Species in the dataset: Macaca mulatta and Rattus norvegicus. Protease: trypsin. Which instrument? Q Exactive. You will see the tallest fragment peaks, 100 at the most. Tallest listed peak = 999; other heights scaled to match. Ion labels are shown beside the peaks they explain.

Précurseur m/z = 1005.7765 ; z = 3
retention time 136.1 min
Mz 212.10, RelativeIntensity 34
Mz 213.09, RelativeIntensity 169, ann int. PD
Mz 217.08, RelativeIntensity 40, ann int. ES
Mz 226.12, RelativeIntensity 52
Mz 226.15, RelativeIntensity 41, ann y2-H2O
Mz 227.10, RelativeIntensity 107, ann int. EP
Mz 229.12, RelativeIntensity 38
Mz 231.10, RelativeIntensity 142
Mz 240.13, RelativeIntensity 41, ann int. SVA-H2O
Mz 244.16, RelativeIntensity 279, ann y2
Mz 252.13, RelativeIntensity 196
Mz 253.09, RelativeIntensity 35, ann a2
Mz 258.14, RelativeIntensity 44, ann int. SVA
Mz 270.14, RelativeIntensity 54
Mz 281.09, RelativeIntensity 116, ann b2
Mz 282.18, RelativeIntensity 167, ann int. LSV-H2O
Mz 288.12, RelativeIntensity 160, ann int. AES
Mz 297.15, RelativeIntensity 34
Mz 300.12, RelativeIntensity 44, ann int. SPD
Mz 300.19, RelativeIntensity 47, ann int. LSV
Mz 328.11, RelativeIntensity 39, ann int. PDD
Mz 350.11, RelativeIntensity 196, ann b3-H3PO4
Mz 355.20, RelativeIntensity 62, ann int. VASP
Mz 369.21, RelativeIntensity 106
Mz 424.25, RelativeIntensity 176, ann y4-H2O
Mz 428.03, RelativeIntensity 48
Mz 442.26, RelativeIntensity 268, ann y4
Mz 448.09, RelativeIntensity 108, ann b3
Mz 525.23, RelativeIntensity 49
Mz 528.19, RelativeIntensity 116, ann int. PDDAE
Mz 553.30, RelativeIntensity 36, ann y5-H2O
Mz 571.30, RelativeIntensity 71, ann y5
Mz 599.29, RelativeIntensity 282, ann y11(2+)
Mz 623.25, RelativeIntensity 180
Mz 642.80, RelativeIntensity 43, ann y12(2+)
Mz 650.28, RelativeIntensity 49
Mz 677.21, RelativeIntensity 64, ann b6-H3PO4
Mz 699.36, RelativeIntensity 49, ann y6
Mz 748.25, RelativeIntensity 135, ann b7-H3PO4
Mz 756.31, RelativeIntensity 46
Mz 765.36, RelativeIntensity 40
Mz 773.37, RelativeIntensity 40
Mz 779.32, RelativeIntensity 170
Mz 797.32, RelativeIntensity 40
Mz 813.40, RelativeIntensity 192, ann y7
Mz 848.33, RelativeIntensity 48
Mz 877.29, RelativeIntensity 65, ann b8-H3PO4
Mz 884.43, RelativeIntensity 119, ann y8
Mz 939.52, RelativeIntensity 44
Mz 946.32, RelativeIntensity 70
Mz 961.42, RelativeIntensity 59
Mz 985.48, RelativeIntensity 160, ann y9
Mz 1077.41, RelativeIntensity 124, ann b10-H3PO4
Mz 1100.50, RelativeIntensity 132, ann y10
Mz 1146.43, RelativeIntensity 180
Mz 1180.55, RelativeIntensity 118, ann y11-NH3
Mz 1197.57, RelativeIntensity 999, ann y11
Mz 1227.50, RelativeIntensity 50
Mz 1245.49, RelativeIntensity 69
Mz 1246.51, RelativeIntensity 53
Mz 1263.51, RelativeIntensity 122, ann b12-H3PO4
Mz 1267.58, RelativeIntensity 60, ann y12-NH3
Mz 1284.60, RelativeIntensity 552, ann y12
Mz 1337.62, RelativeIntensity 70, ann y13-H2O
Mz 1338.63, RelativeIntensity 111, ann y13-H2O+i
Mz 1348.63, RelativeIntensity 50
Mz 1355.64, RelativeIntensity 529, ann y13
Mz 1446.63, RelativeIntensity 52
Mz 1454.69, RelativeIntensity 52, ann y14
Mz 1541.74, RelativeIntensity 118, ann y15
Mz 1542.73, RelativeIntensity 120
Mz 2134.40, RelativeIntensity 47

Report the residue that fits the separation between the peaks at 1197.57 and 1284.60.
gap=87.03; residue=serine (S); residue mass=87.03

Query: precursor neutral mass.
A neutral mass of 3014.308 Da follows from (m/z − 1.00728) × 3.

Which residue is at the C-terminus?
K = lysine.

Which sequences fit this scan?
{"S[Phospho]LS[Phospho]PDDAESLSVLSVASPDTANQEPTPK": "probable", "S[Phospho]LSPDDAES[Phospho]LSVLSVASPDTANQEPTPK": "unlikely"}

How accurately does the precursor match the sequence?
The m/z should be 1005.7755 in theory, so the error is +1.0 ppm.

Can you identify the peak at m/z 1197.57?
The ion at m/z 1197.57 is y11, corresponding to the last 11 residues (PDTANQEPTPK), charge 1+.